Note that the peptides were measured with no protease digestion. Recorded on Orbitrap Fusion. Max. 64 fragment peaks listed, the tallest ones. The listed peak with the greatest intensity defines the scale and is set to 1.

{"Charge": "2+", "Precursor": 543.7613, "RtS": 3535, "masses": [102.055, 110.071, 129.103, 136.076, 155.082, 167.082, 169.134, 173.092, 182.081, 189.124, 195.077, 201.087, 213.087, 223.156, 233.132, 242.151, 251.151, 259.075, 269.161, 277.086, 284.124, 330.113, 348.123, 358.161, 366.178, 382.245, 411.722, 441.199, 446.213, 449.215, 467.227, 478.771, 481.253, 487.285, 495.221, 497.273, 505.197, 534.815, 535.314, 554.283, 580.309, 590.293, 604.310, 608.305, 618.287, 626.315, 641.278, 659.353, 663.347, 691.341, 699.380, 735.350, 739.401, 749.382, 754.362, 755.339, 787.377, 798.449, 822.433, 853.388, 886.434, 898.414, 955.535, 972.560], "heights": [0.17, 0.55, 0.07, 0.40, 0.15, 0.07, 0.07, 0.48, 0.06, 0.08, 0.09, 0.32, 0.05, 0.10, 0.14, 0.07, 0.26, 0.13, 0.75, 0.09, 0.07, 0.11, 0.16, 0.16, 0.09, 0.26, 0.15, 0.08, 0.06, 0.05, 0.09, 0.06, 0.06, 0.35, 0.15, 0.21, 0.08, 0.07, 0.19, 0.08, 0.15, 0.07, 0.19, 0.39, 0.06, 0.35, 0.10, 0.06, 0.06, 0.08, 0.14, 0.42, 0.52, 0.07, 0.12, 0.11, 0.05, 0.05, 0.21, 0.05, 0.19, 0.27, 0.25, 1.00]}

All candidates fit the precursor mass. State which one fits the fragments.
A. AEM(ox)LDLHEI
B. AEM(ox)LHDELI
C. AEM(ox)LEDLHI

Choice C (AEM(ox)LEDLHI). Series b and y, matched ions: 5 for A, 5 for B and 8 for C.

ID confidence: secure
Identified fragments: 269.16 is y2 | 110.07 is imm H | 739.40 is y6 | 173.09 is a2 | 608.31 is y5-H2O | 626.32 is y5 | 201.09 is b2 | 382.25 is y3 | 251.15 is y2-H2O | 822.43 is y7-CH4SO | 497.27 is y4 | 886.43 is y7 | 102.06 is imm E | 348.12 is b3 | 358.16 is int LED | 495.22 is int EDLH | 754.36 is b7-CH4SO | 330.11 is b3-H2O | 641.28 is b6-CH4SO | 366.18 is int DLH | 505.20 is int M(ox)LED | 284.12 is b3-CH4SO